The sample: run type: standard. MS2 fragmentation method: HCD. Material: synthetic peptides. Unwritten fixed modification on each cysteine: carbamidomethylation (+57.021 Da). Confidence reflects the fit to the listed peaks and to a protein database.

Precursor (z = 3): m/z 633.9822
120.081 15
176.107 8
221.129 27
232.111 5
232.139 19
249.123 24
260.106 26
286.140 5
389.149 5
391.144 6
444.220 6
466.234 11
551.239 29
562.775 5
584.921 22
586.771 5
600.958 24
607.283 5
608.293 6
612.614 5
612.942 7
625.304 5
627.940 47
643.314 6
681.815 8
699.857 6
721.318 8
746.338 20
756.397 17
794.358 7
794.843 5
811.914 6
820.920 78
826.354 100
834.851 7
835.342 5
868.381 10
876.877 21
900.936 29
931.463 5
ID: VCELLLHECELQTQK (confidence 0.90)
Modified residues: only the fixed ones
Molecular formula: C80H134N22O27S2
Calculated mass: 1898.9230 Da
Error: +0.9 ppm
Bond coverage: 6 of 14
Precursor neutral mass: 1898.925 Da
Stretches of unproven order: H7-K15
Explained peaks: 232.111 a2; 260.106 b2; 389.149 b3; 586.771 y9^2+; 600.958 y14^3+; 643.314 y10^2+; 699.857 y11^2+; 756.397 y12^2+; 811.914 y13-H2O^2+; 820.920 y13^2+; 900.936 y14^2+